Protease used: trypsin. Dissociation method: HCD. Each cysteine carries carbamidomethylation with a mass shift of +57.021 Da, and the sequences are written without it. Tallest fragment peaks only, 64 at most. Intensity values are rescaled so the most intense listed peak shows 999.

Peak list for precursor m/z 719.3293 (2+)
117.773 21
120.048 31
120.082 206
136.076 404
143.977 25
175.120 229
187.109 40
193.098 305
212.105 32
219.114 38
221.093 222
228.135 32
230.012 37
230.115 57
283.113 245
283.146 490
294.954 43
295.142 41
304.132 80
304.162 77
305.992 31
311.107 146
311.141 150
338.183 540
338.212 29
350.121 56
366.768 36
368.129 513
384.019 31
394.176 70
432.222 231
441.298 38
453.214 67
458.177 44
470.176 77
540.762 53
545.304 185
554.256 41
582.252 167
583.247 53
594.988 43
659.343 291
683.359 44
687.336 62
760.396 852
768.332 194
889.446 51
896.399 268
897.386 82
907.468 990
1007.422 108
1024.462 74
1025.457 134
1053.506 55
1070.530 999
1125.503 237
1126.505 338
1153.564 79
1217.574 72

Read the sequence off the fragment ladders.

The precursor is at m/z 719.3293, its charge is 2+, and its neutral mass is 1436.644 Da.

y series, reading in from the C-terminus, initial value water plus a proton (19.018):
y1 175.120: +156.102 = R
y2 304.162: +129.042 = E
y3 432.222: +128.060 = Q
y4 545.304: +113.082 = L/I
y5 659.343: +114.039 = N
y6 760.396: +101.053 = T
y7 907.468: +147.072 = F
y8 1070.530: +163.062 = Y
y9 1217.574: +147.044 = M(+15.99)
Subtracting the last y ion from MH+: 220.08 = perhaps G + Y (order unknown)

b series, N-terminal residue first, counted from a proton (1.007):
b2 221.093: +220.086 = perhaps G + Y (order unknown)
b3 368.129: +147.036 = M(+15.99)

Sequence with mass gaps: <220.086>M[Oxidation]YFTNLQER. L stands for leucine or isoleucine, which have the same mass.

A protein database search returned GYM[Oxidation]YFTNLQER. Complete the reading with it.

GY accounts for the 220.086 gap (calc. 220.085).
Peptide mass: 1436.639 Da (calculated).

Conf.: confident, 99%
Assigned peaks: 1070.530 -> y8, 907.468 -> y7, 760.396 -> y6, 368.129 -> b3, 283.146 -> internal YF-CO, 136.076 -> immonium Y, 193.098 -> a2, 659.343 -> y5, 283.113 -> internal YM[Oxidation]-CO, 432.222 -> y3, 175.120 -> y1, 221.093 -> b2, 120.082 -> immonium F, 545.304 -> y4, 311.141 -> internal YF, 311.107 -> internal YM[Oxidation], 304.132 -> b3-CH4SO, 1153.564 -> y9-CH4SO, 304.162 -> y2, 1217.574 -> y9, 350.121 -> b3-H2O, 1053.506 -> y8-NH3, 889.446 -> y7-H2O, 458.177 -> internal M[Oxidation]YF, 228.135 -> internal NL